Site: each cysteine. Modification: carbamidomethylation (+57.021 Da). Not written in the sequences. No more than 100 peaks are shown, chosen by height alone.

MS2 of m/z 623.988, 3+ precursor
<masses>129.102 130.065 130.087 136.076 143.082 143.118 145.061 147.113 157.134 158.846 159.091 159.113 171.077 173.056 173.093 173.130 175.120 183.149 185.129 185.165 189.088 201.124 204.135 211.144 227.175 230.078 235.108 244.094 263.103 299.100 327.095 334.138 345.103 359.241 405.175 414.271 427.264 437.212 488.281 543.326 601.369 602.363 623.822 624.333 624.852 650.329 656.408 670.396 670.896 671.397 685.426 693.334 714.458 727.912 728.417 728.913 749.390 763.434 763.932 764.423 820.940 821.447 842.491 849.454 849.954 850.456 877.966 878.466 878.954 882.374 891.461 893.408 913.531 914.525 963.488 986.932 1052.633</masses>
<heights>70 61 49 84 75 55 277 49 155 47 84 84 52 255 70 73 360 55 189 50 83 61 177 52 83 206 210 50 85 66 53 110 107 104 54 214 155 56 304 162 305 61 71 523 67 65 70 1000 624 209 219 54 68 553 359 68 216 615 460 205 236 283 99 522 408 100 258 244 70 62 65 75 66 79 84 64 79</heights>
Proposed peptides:
  DGGDADMRPGALLLEALR 99%
Modified residues: none | Formula: C78H132N24O27S | Calculated monoisotopic mass: 1868.9414 Da | Bonds covered: 13 of 17 | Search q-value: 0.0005 | Residues whose order the peaks leave open: M7-R8, P9-A11, A16-L17
Interpreted peaks: 670.396 (y12^2); 670.896 (y12^2 isotope); 763.434 (y14^2); 727.912 (y13^2); 849.454 (y16^2); 763.932 (y14^2 isotope); 849.954 (y16^2 isotope); 175.120 (y1); 728.417 (y13^2 isotope); 601.369 (y5); 488.281 (y4); 821.447 (y15^2 isotope); 145.061 (a2); 877.966 (y17^2); 173.056 (b2); 878.466 (y17^2 isotope); 820.940 (y15^2); 414.271 (y7^2); 671.397 (y12^2 2nd isotope); 230.078 (b3); 185.129 (AL internal); 157.134 (AL-CO internal); 345.103 (b4); 359.241 (y3); 850.456 (y16^2 2nd isotope); 227.175 (LL internal); 1052.633 (y10); 714.458 (y6); 728.913 (y13^2 2nd isotope); 327.095 (b4-H2O); 244.094 (GDA internal)

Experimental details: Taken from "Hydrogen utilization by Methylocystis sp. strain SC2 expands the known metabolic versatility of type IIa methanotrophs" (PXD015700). The sample material stems from Methylocystis hydrogenophila. Conditions of this sample: strain: SC2; material: cells. Cleaved with trypsin. Data acquired on Q Exactive.